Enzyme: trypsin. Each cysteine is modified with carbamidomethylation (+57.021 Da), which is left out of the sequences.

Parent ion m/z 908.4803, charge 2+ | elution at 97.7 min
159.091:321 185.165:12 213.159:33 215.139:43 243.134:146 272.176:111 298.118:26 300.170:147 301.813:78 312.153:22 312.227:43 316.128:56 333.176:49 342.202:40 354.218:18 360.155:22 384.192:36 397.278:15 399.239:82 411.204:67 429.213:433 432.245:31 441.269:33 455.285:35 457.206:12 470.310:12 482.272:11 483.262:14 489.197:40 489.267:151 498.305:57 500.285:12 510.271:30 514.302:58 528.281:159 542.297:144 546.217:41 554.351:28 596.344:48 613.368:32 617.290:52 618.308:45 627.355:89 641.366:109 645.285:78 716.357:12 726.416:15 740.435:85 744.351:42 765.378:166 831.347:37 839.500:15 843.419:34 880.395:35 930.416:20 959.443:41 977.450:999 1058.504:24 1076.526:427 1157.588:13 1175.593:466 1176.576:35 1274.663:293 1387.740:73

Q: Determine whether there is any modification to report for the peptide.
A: Modifications to report: none.

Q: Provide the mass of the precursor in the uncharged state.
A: Subtract 1.00728 from the m/z and multiply the result by 2: 1814.946 Da.

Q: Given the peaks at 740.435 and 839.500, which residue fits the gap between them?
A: The match is valine (V): gap 99.065, residue mass 99.068.

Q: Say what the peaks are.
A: 159.091 is immonium W; 185.165 is internal-LV-CO; 213.159 is internal-LV; 215.139 is a2; 243.134 is b2; 272.176 is internal-WL-CO; 298.118 is internal-EW-H2O; 300.170 is internal-WL; 312.153 is internal-VPD; 312.227 is internal-LVV; 316.128 is internal-EW; 333.176 is y3; 360.155 is internal-PDF; 399.239 is internal-WLV; 411.204 is b3-H2O; 429.213 is b3; 432.245 is y4; 489.197 is internal-PDFE; 489.267 is y5; 498.305 is internal-WLVV; 514.302 is a4; 528.281 is internal-EWLV; 542.297 is b4; 546.217 is internal-PDFEG; 613.368 is a5; 618.308 is y6; 641.366 is b5; 645.285 is internal-PDFEGV; 740.435 is b6; 765.378 is y7; 839.500 is b7; 843.419 is y15-NH3^2; 959.443 is y9-H2O; 977.450 is y9; 1076.526 is y10; 1157.588 is y11-H2O; 1175.593 is y11; 1274.663 is y12; 1387.740 is y13

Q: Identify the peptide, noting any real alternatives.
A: IEWLVVVPDFEGVGEK
Confidence: 0.99
Competing matches: none